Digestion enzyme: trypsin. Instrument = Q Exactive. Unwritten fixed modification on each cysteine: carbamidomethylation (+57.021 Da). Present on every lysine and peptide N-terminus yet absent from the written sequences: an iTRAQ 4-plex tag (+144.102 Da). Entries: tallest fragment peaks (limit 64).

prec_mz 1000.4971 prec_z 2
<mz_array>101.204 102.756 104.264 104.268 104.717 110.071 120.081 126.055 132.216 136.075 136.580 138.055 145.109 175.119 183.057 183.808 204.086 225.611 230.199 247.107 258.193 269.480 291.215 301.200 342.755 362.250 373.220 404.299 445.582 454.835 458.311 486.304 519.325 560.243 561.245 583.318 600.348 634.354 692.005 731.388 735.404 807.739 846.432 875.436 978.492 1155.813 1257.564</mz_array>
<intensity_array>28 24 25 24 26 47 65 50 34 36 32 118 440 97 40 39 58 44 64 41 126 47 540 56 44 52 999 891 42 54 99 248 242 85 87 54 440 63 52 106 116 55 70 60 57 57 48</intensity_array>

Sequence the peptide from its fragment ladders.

At charge 2+, a precursor m/z of 1000.4971 gives a neutral mass of 1998.980 Da.

The y ladder begins at 19.018 (water plus a proton) and is read from the C-terminus:
y1 291.215: +272.197 = K(+144.10)
y2 404.299: +113.084 = L/I
y3 519.325: +115.026 = D
y4 634.354: +115.029 = D
y5 735.404: +101.050 = T
y7 978.492: +243.088 = maybe D + Q, or E + N, or G + W; order not shown
Step from the final y ion to the whole peptide (MH+): 1021.49 = an unresolved gap

b-ion series, N-terminus onward, starting at 1.007 (a proton):
b1 258.193: +257.186 = L/I with the terminal +144.10
b2 373.220: +115.027 = D
b3 486.304: +113.084 = L/I
b4 600.348: +114.044 = N
b5 731.388: +131.040 = M
b7 875.436: +144.048 = maybe G + S; order not shown

From b 875.436, y 978.492 and the neutral mass: 147.07 = F

These steps get as far as LDLNM<144.048>F<243.088>TDDLK, leaving the gaps open. L is written for L/I.

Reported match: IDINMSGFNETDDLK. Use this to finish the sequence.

The gap of 144.048 is SG, calculated 144.053.
The gap of 243.088 is NE, calculated 243.086.
Whole peptide: calculated 1998.981 Da, measured 1998.980.

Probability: 99%
Labelled peaks:
ion	m/z
imm(F)	120.081
intact tag	145.109
a1	230.199
b1	258.193
y1	291.215
b2	373.220
y2	404.299
a3	458.311
b3	486.304
y3	519.325
b4-NH3	583.318
b4	600.348
y4	634.354
b5	731.388
y5	735.404
y6-H2O	846.432
b7	875.436
y7	978.492